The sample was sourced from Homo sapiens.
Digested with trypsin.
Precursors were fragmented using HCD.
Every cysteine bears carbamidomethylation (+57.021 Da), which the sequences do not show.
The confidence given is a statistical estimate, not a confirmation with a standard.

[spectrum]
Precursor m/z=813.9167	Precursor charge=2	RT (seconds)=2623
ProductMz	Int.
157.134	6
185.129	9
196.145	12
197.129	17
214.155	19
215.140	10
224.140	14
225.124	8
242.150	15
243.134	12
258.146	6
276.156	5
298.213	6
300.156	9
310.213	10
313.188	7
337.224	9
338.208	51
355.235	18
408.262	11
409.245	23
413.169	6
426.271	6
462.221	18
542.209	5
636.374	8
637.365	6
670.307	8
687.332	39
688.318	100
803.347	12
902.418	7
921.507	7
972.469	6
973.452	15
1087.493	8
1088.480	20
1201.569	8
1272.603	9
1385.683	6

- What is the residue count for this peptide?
  It contains 15 residues.

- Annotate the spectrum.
  276.156 (y2) | 462.221 (y4) | 688.318 (y6) | 803.347 (y7) | 902.418 (y8) | 973.452 (y9) | 1088.480 (y10) | 1201.569 (y11) | 1272.603 (y12) | 1385.683 (y13) | 242.150 (b2) | 355.235 (b3) | 426.271 (b4) | 258.146 (y2-H2O) | 670.307 (y6-H2O) | 224.140 (b2-H2O) | 225.124 (b2-NH3) | 337.224 (b3-H2O) | 338.208 (b3-NH3) | 408.262 (b4-H2O) | 409.245 (b4-NH3) | 636.374 (b6-H2O) | 637.365 (b6-NH3) | 921.507 (b9-H2O) | 214.155 (a2) | 157.134 (int LA-CO) | 185.129 (int LA) | 298.213 (int LLA) | 300.156 (int ALD) | 413.169 (int PQ[Deamidated]GE) | 542.209 (int PQ[Deamidated]GEE)

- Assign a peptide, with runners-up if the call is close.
  QLLALDAVDPQ[Deamidated]GEEK
Probability: 99%

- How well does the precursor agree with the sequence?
  The error is +2.5 ppm relative to the theoretical m/z of 813.9147.

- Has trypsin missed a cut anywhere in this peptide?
  No site was missed.

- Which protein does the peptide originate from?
  BAG family molecular chaperone regulator 5 (BAG5, Q9UL15), residues 405 to 419.

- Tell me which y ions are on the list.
  y2, y4, y6, y7, y8, y9, y10, y11, y12 and y13.